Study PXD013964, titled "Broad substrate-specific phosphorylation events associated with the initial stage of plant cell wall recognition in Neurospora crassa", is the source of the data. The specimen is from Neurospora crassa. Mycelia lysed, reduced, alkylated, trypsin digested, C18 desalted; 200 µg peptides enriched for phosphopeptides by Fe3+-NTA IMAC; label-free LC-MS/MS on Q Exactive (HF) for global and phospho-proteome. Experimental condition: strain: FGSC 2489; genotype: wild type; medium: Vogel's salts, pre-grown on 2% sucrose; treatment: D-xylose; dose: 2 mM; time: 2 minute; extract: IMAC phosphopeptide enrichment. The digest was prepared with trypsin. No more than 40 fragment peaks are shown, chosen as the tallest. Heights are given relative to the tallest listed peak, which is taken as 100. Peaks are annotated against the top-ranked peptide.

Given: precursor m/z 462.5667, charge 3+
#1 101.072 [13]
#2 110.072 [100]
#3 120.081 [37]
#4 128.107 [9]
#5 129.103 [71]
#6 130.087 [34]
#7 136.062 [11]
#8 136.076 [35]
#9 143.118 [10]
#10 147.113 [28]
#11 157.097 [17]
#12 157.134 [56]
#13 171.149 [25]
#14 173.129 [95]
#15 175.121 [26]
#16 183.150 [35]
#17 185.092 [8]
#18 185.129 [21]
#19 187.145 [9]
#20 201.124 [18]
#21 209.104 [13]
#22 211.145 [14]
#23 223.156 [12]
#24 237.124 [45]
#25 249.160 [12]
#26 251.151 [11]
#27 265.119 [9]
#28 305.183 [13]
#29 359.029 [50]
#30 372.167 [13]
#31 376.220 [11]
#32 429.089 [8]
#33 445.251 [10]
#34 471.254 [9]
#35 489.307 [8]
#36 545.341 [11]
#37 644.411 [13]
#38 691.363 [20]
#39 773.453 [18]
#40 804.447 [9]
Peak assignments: 147.11 y1 +K | 201.12 b2 +SI | 129.10 y1-H2O | 130.09 y1-NH3 | 173.13 a2 | 101.07 imm(Q) | 110.07 imm(H) | 120.08 imm(F) | 136.08 imm(Y)
Peptide call: SITYFTHQFGGK (confidence 60%)
Measured neutral mass: 1384.678 Da